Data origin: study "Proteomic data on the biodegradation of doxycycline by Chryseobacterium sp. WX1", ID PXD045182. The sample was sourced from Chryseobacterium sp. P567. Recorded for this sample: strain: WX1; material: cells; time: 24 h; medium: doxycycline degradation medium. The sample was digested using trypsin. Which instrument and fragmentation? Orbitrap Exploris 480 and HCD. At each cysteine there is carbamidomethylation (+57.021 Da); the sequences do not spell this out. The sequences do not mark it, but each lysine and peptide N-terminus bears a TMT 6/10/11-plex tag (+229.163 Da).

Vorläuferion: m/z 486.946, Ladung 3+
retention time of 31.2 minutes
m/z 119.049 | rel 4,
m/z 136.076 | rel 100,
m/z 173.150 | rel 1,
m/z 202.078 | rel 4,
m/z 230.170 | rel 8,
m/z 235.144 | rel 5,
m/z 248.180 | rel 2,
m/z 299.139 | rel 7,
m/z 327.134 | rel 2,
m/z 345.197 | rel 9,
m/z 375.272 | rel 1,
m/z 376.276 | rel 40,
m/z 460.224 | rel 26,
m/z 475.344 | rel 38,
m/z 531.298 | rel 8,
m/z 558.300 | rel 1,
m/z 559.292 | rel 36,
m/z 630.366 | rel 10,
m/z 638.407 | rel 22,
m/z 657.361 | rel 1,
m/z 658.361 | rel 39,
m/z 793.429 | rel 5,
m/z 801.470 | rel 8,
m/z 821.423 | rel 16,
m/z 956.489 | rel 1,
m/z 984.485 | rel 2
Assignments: {"376.276": "y1+", "475.344": "y2+", "638.407": "y3+", "801.470": "y4+", "345.197": "b1+", "460.224": "b2+", "559.292": "b3+", "658.361": "b4+", "821.423": "b5+", "984.485": "b6+", "531.298": "a3+", "630.366": "a4+", "793.429": "a5+", "956.489": "a6+", "299.139": "int(YY-CO)", "327.134": "int(YY)", "136.076": "imm Y", "230.170": "whole tag"}
Proposed sequence: N(+0.98)DVVYYVK
Certainty: firm, 99%
Theoretical neutral mass: 1457.8172 Da
Explained intensity: 95%
Backbone bonds with an ion: 7 of 7
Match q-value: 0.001
Neutral mass: 1457.816 Da